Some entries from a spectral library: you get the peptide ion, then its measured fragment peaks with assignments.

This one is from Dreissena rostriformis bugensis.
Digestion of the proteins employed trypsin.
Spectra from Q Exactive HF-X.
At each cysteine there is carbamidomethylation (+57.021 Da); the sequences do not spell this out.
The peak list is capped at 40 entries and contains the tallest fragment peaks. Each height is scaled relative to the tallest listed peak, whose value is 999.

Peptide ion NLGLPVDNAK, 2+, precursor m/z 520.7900
120.081 : 400
129.102 : 202 (y(1)-H2O)
136.075 : 171
147.113 : 160 (y(1))
155.118 : 150
157.134 : 248
169.133 : 95 (internal PV-CO)
175.119 : 136
183.113 : 184
185.129 : 172
197.128 : 80 (internal PV)
200.139 : 959 (a(2))
211.108 : 110 (b(2)-NH3)
212.103 : 152
226.118 : 81
228.134 : 975 (b(2))
285.156 : 524 (b(3))
312.155 : 130 (internal PVD)
322.173 : 81 (y(6)++)
325.186 : 97
332.193 : 215 (y(3))
359.168 : 82
426.192 : 94
430.195 : 85 (y(4)-NH3)
447.219 : 224 (y(4))
454.230 : 125
497.236 : 182 (internal PVDNA)
507.267 : 95
584.278 : 135
626.311 : 113 (y(6)-NH3)
636.314 : 82
637.306 : 128
643.340 : 999 (y(6))
684.339 : 117
699.402 : 175
712.338 : 131
813.446 : 352 (y(8))
854.381 : 92
855.382 : 454
926.418 : 280
Estimated confidence: very strong, 99%